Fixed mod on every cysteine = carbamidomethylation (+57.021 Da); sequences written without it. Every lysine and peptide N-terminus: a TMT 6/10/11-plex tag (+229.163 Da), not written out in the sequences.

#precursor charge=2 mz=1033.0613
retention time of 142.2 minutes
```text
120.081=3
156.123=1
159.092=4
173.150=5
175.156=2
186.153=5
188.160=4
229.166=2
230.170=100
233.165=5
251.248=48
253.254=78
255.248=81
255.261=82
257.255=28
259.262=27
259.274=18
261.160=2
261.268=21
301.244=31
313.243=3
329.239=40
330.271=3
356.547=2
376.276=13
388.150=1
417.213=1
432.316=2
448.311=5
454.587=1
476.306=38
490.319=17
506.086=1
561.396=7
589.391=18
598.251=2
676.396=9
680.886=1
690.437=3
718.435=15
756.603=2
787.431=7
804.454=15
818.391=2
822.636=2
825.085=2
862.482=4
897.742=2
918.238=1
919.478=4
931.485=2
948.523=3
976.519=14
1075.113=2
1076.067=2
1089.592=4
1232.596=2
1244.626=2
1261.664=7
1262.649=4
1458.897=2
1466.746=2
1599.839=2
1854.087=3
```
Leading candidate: VFIESGNLGDQWNK
Chance of being right: 0.99
Mass error: +1.7 ppm
Intensity explained: 44%
Backbone bonds with an ion: 11 of 13
Protein match: Uncharacterized protein (MGAL_10B013252, A0A8B6GPB5)
Protein's organism: Mytilus galloprovincialis
Fragment assignments:
imm F: 120.08
imm W: 159.09
tag ion: 230.17
a1: 301.24
b1: 329.24
y1: 376.28
a2: 448.31
b2: 476.31
y2: 490.32
a3: 561.40
b3: 589.39
y3: 676.40
a4: 690.44
b4: 718.44
y4-NH3: 787.43
y4: 804.45
b6: 862.48
y5: 919.48
b7: 976.52
y7: 1089.59
b10-NH3: 1244.63
b10: 1261.66

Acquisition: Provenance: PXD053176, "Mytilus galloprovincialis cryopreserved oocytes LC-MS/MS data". Origin (species): Mytilus galloprovincialis. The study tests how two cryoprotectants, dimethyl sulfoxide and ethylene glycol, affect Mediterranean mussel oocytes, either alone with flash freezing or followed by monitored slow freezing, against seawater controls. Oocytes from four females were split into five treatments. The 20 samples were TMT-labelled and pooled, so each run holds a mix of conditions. Recorded for this sample: material: oocytes; multiplexed conditions: seawater control, DMSO 1.5 M, ethylene glycol 1.5 M, each cryoprotectant with flash freezing or monitored slow freezing; fraction: 6. Digest: trypsin. Which instrument? LTQ Orbitrap Elite.